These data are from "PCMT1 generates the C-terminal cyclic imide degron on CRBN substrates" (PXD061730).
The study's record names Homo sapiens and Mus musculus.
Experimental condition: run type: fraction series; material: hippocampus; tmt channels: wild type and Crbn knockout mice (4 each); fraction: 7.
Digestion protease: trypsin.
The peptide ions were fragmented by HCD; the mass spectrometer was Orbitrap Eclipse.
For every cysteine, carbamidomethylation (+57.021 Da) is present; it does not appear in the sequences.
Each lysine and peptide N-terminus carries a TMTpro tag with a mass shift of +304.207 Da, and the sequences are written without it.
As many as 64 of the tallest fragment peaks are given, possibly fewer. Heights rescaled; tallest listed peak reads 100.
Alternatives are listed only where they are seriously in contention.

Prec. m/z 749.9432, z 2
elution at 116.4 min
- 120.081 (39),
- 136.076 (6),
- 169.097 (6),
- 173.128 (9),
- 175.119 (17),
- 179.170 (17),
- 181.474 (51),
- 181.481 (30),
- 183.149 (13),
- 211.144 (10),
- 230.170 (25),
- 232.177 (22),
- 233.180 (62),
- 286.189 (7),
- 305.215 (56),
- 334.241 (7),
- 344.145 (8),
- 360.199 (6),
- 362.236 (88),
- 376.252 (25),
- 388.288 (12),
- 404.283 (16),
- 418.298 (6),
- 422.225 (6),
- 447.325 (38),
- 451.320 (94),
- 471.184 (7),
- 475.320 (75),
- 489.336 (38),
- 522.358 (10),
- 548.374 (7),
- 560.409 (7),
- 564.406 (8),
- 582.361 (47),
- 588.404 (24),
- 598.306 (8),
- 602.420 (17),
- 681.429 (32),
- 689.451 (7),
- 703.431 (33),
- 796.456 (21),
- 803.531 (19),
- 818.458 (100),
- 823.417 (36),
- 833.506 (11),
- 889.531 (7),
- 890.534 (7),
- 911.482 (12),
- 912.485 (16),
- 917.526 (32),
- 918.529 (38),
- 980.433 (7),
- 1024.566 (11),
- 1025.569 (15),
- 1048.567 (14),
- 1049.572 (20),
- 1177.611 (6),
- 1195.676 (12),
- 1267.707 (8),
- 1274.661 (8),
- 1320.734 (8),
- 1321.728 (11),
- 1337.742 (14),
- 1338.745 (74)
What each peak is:
mz,ion
451.320,y1 +K
582.361,y2 +M
681.429,y3 +V
796.456,y4 +D
911.482,y5 +D
1024.566,y6 +I
362.236,b1 +G
475.320,b2 +I
588.404,b3 +I
703.431,b4 +D
818.458,b5 +D
917.526,b6 +V
1048.567,b7 +M
334.241,a1
447.325,a2
560.409,a3
889.531,a6
344.145,int(IDD)
305.215,intact tag
890.534,a6 13C
918.529,b6 13C
Assignment: GIIDDVMK (high)
Modifications: only the fixed ones
Precursor error: -0.2 ppm
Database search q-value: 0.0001
Neutral mass: 1497.872 Da